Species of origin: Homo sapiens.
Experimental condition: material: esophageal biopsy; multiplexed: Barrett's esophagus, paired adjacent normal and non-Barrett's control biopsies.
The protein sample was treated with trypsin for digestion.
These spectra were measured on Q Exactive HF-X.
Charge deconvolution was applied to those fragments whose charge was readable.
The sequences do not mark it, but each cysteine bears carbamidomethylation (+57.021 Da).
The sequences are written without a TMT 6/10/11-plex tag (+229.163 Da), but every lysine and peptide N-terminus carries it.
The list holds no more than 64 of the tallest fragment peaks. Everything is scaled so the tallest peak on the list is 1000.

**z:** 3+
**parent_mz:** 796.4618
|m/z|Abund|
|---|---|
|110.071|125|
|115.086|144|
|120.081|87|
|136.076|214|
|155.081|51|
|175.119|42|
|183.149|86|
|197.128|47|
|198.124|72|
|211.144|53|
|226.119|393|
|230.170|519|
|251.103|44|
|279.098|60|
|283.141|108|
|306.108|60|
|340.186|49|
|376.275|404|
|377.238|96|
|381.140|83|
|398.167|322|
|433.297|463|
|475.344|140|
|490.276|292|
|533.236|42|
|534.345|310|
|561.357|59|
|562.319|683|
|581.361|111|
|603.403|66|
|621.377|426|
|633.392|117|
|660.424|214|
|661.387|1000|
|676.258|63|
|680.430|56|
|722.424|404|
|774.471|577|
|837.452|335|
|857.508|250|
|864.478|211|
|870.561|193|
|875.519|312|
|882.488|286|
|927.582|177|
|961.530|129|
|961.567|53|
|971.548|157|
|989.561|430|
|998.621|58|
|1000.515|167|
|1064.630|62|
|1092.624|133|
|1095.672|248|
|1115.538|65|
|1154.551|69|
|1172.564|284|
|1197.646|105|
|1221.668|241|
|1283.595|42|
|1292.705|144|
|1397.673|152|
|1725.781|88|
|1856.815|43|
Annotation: cleaved tag at 230.170; y1 at 376.275; internal PAG at 226.119; b7^2+ at 490.276; b6 at 882.488; y9 at 1095.672; b9 at 1221.668; y4 at 660.424; b15^2+ at 864.478; y6 at 870.561; y7 at 927.582; b10 at 1292.705; y2 at 475.344; b8 at 1092.624; b7-18 at 961.530; imm H at 110.071; b3 at 581.361; y3 at 603.403; a8 at 1064.630; y8 at 998.621; b4 at 680.430; internal PLE at 340.186
Sequence: LTHVDSPLEAPAGPLGQVK
Posterior probability: 0.99
Not ruled out: none
Molecular formula: C102[13C]8H181N25[15N]2O31; Calculated mass: 2386.3626 Da; Mass error: +0.4 ppm; Matched intensity: 34%; Bonds covered: 14 of 18; Protein: Extended synaptotagmin-1 (ESYT1, Q9BSJ8)